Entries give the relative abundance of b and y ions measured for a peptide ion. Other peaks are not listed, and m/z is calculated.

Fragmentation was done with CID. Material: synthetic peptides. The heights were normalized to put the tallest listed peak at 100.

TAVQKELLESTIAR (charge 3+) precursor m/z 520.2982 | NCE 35
173.092	10	b2
175.119	3	y1
246.156	13	y2
264.661	1	b5 2+
272.160	6	b3
274.164	1	y5 2+
338.685	4	y6 2+
359.240	20	y3
385.724	6	b7 2+
395.227	7	y7 2+
400.219	6	b4
442.266	26	b8 2+
451.769	3	y8 2+
460.288	14	y4
506.787	33	b9 2+
528.314	3	b5
547.320	35	y5
550.303	13	b10 2+
580.338	9	y10 2+
600.827	12	b11 2+
644.367	33	y11 2+
657.357	9	b6
676.362	33	y6
692.888	4	b13 2+
693.901	100	y12 2+
729.420	7	y13 2+
770.441	12	b7
789.446	6	y7
883.525	10	b8
1012.567	1	b9

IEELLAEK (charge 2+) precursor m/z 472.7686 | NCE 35
243.134	35	b2
276.155	2	y2
347.193	8	y3
372.177	7	b3
460.277	7	y4
485.261	3	b4
573.361	12	y5
598.345	3	b5
669.382	1	b6
702.403	100	y6
798.424	2	b7
831.446	19	y7

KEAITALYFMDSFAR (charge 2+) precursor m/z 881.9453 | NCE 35
258.145	2	b2
329.182	4	b3
393.224	3	y3
437.200	2	y7 2+
442.266	9	b4
445.753	2	b8 2+
480.257	34	y4
543.314	7	b5
584.807	3	b10 2+
595.283	14	y5
610.792	2	y10 2+
614.351	16	b6
642.321	3	b11 2+
661.316	3	y11 2+
685.837	2	b12 2+
717.858	9	y12 2+
726.324	28	y6
727.435	41	b7
753.376	6	y13 2+
759.371	3	b13 2+
794.889	8	b14 2+
817.898	12	y14 2+
873.392	67	y7
890.498	11	b8
1036.456	100	y8
1037.567	40	b9
1149.540	53	y9
1168.607	7	b10
1220.577	48	y10
1283.634	21	b11
1321.625	68	y11
1370.666	3	b12
1434.709	11	y12
1505.746	18	y13
1517.734	1	b13
1588.772	5	b14
1634.788	12	y14

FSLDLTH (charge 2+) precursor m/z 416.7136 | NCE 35
156.077	3	y1
235.108	45	b2
257.124	4	y2
299.663	3	y5 2+
343.179	1	y6 2+
348.192	1	b3
370.208	10	y3
463.219	4	b4
485.235	30	y4
576.303	2	b5
598.320	100	y5
685.352	22	y6

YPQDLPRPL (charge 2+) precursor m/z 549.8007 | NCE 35
229.155	4	y2
241.658	2	y4 2+
261.123	5	b2
385.256	4	y3
389.182	3	b3
419.743	6	y7 2+
435.727	2	b7 2+
468.269	100	y8 2+
482.309	43	y4
484.253	2	b8 2+
504.209	12	b4
595.393	20	y5
617.293	9	b5
710.420	23	y6
838.478	22	y7
870.447	5	b7
935.531	2	y8

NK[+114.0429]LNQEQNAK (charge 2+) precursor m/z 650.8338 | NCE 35
218.150	4	y2
295.151	1	y5 2+
332.193	11	y3
357.188	44	b2
460.251	12	y4
470.272	42	b3
485.241	1	b7 2+
542.263	1	b8 2+
577.781	4	b9 2+
584.315	11	b4
589.294	24	y5
593.812	76	y9 2+
712.374	9	b5
717.353	20	y6
831.396	85	y7
841.416	9	b6
944.480	100	y8
969.475	8	b7
1083.518	6	b8
1154.555	7	b9

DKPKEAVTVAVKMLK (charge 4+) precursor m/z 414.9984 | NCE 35
130.602	7	y2 2+
147.113	6	y1
157.097	1	b4 3+
171.095	10	b3 2+
235.142	6	b4 2+
244.129	9	b2
260.197	9	y2
263.507	3	y7 3+
290.496	13	b8 3+
297.189	3	y8 3+
299.663	7	b5 2+
309.704	7	y5 2+
323.519	1	b9 3+
330.212	15	y9 3+
335.182	9	b6 2+
341.182	3	b3
345.223	19	y6 2+
347.198	3	b10 3+
353.891	6	y10 3+
380.220	3	b11 3+
384.716	12	b7 2+
391.237	24	y3
394.757	22	y7 2+
396.906	28	y11 3+
422.919	1	b12 3+
435.240	6	b8 2+
439.604	4	y12 3+
445.281	58	y8 2+
466.599	15	b13 3+
469.277	15	b4
471.955	100	y13 3+
484.774	7	b9 2+
494.815	22	y9 2+
504.294	10	b14 3+
514.653	10	y14 3+
519.332	15	y4
520.293	13	b10 2+
530.333	43	y10 2+
569.827	7	b11 2+
594.855	30	y11 2+
598.320	1	b5
618.401	13	y5
633.874	3	b12 2+
658.902	3	y12 2+
669.357	1	b6
689.438	19	y6
699.395	7	b13 2+
707.429	1	y13 2+
768.425	3	b7
788.506	3	y7
869.473	1	b8
889.554	3	y8

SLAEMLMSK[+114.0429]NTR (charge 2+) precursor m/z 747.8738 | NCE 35
272.160	5	b3
276.167	4	y2
390.210	22	y3
401.203	8	b4
425.714	2	y6 2+
532.244	15	b5
547.776	6	y8 2+
612.297	11	y9 2+
632.347	31	y4
645.328	25	b6
647.816	41	y10 2+
704.358	7	y11 2+
719.379	100	y5
776.368	11	b7
850.420	88	y6
863.400	5	b8
963.504	51	y7
1094.545	23	y8
1105.538	11	b9
1219.581	6	b10
1223.587	6	y9
1294.624	3	y10
1320.629	6	b11

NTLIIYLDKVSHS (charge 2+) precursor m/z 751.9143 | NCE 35
216.098	4	b2
243.109	4	y2
329.182	31	b3
330.141	12	y3
429.209	8	y4
442.266	35	b4
474.743	4	y8 2+
531.285	6	y9 2+
537.813	12	b9 2+
555.350	15	b5
557.304	31	y5
587.348	15	b10 2+
587.827	21	y10 2+
630.864	4	b11 2+
644.369	31	y11 2+
672.331	31	y6
694.893	6	y12 2+
699.393	77	b12 2+
718.413	12	b6
785.415	31	y7
831.497	6	b7
946.524	10	b8
948.479	96	y8
1061.563	100	y9
1074.619	8	b9
1173.688	25	b10
1174.647	44	y10
1260.720	25	b11
1287.731	8	y11